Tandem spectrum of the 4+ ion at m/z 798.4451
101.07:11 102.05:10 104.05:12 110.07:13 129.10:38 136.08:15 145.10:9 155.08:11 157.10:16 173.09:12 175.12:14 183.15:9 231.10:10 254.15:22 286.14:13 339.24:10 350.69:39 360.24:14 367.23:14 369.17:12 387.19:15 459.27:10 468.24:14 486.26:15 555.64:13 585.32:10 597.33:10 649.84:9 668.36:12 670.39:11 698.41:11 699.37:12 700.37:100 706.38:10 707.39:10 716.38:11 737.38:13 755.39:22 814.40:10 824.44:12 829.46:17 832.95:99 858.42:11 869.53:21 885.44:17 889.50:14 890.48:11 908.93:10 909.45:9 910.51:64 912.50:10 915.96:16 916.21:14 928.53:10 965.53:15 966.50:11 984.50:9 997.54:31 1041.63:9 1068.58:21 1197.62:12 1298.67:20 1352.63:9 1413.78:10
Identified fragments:
175.12 → y1+
360.24 → y3+
700.37 → y7+
350.69 → y7++
910.51 → y9+
997.54 → y10+
1068.58 → y11+
1197.62 → y12+
1298.67 → y13+
649.84 → y13++
706.38 → y14++
832.95 → y17++
555.64 → y17+++
889.50 → y18++
157.10 → b2+
286.14 → b3+
387.19 → b4+
486.26 → b5+
585.32 → b6+
698.41 → b7+
1413.78 → b13+
707.39 → b13++
824.44 → y17-NH3++
369.17 → b4-H2O+
129.10 → a2+
155.08 → int PG
231.10 → int ET
254.15 → int PGV
367.23 → int IPGV
597.33 → int PGVITE
101.07 → Imm-Q
102.05 → Imm-E
104.05 → Imm-M
First choice: VGETVVIKITNMQIPGVITEASPIPGADGKR
Probability: 0.99
Modified residues: none; Precursor error: +2.6 ppm; Intensity explained: 65%; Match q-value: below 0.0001; Protein: HlyD family efflux transporter periplasmic adaptor subunit (Amuc_0694, B2UPZ6); Taxon: Akkermansia muciniphila
Likely interfering peptide: MAKDVDNALHEVIQTWGHKTPEEAAAYVADMKQHR, 5+, precursor 798.80. Ions: y5+ 699.37, y6+ 814.40, y7+ 885.44, y8+ 984.50

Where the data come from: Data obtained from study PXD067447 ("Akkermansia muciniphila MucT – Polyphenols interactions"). Species: Akkermansia muciniphila ATCC BAA-835. Recorded for this sample: strain: MucT (ATCC BAA-835); material: cells; medium: basal medium; treatment: vehicle control; time: 12 h. Proteins were subjected to digestion with trypsin. Tandem mass spectra were obtained on Orbitrap Exploris 480 by means of HCD fragmentation.